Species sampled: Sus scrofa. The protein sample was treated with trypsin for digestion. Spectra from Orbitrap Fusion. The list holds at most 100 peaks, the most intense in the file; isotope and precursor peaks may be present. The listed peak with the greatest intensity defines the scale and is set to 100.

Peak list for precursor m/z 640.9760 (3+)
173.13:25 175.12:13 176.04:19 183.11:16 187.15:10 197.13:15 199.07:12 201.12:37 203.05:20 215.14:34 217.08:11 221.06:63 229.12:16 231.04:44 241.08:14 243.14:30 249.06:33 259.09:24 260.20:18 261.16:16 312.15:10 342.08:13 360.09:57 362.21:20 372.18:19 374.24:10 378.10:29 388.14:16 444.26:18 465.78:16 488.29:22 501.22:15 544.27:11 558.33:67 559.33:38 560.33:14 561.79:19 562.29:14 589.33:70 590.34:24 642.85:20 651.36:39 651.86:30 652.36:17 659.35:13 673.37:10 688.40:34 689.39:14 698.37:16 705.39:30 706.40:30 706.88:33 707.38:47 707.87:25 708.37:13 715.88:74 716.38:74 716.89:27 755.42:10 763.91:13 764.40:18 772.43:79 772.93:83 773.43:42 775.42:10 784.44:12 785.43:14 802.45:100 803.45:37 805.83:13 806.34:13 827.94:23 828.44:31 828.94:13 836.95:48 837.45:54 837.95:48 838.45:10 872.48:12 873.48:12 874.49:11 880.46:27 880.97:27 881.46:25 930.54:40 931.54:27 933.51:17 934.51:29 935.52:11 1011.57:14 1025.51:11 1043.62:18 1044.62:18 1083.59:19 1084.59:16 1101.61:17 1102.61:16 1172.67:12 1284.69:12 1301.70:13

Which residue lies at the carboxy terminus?
Lysine, written K.

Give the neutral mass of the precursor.
Subtract 1.00728 from the m/z and multiply the result by 3: 1919.906 Da.

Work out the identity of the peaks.
y_7 (802.45); y_13^2 M+1 (772.93); y_13^2 (772.43); y_12^2 (715.88); y_12^2 M+1 (716.38); y_5 (589.33); a_2 (221.06); b_3-H2O (360.09); y_14^2 M+1 (837.45); y_14^2 (836.95); y_14^2 M+2 (837.95); y_12-H2O^2 M+1 (707.38); b_2-H2O (231.04); y_13^2 M+2 (773.43); y_8 (930.54); y_11^2 (651.36); y_7 M+1 (803.45); VT internal (201.12); EL-CO internal (215.14); y_6 (688.40); y_12-H2O^2 (706.88); b_2 (249.06); y_14-NH3^2 (828.44); y_11^2 M+1 (651.86); EL internal (243.14); b_3 (378.10); y_12^2 M+2 (716.89); y_15^2 M+1 (880.97); y_15^2 (880.46); y_8 M+1 (931.54); VT-CO internal (173.13); y_12-H2O^2 M+2 (707.87); y_15^2 M+2 (881.46); y_5 M+1 (590.34); EE internal (259.09); y_14-H2O^2 (827.94); y_4 (488.29); y_11-NH3^2 (642.85); ELE internal (372.18); y_2 (260.20); y_9 (1043.62); y_9 M+1 (1044.62); y_11^2 M+2 (652.36); VT-H2O internal (183.11); y_8^2 (465.78); EEE internal (388.14); ELEE internal (501.22); EE-H2O internal (241.08); y_11 (1301.70); y_13-NH3^2 (763.91); y_14-NH3^2 M+1 (828.94); y_10 (1172.67); SE-H2O internal (199.07); y_7-H2O (784.44); y_11-NH3 (1284.69); SE internal (217.08); y_3 (374.24); y_14^2 M+3 (838.45)

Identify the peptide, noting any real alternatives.
C[Carboxymethyl]SELEEELKNVTNNLK
Assignment confidence: 99%
Also possible: none in contention

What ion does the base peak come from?
Ion: y_7. m/z: 802.45. Corresponds to the last 7 residues (NVTNNLK), charge 1+.

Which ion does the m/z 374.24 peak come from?
m/z 374.24 is y_3: the last 3 residues (NLK), charge 1+.

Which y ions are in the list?
y2, y3, y4, y5, y6, y7, y8, y9, y10, y11, y12, y13, y14 and y15.